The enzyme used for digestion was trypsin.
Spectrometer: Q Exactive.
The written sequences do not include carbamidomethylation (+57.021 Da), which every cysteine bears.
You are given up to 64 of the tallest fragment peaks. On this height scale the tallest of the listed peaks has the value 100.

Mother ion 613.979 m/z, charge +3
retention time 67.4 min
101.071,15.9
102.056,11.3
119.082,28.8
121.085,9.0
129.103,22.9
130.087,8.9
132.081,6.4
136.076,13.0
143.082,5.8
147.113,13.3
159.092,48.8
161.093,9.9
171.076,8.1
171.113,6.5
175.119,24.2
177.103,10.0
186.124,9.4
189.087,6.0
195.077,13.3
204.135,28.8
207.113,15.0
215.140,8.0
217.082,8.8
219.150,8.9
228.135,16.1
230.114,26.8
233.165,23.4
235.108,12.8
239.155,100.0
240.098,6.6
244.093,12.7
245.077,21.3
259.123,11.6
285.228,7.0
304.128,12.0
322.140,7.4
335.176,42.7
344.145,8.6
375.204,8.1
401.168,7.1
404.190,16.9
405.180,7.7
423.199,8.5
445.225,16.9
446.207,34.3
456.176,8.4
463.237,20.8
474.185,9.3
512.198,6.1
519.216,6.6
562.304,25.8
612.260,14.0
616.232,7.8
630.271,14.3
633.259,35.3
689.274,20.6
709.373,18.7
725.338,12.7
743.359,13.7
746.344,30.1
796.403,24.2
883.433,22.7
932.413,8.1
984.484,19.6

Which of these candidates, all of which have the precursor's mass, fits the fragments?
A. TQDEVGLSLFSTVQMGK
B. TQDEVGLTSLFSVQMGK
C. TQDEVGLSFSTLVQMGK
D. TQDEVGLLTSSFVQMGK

The answer is D. b and y ions matched to peaks: 9 for A, 10 for B, 9 for C and 13 for D.

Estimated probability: 99%
Explained peaks:
147.113: y1
204.135: y2
335.176: y3
463.237: y4
562.304: y5
709.373: y6
796.403: y7
883.433: y8
984.484: y9
230.114: b2
474.185: b4
630.271: b6
743.359: b7
129.103: y1-H2O
130.087: y1-NH3
186.124: y2-H2O
445.225: y4-H2O
446.207: y4-NH3
456.176: b4-H2O
612.260: b6-H2O
304.128: int. SSF-H2O
322.140: int. SSF
344.145: int. DEV
375.204: int. FVQ
401.168: int. DEVG
101.071: Imm-Q
102.056: Imm-E
Likely interfering peptide: FIGFEANEWLNDNDR (3+, m/z 613.95): y1 175.119, y3 404.190, y4 519.216, y5 633.259, y6 746.344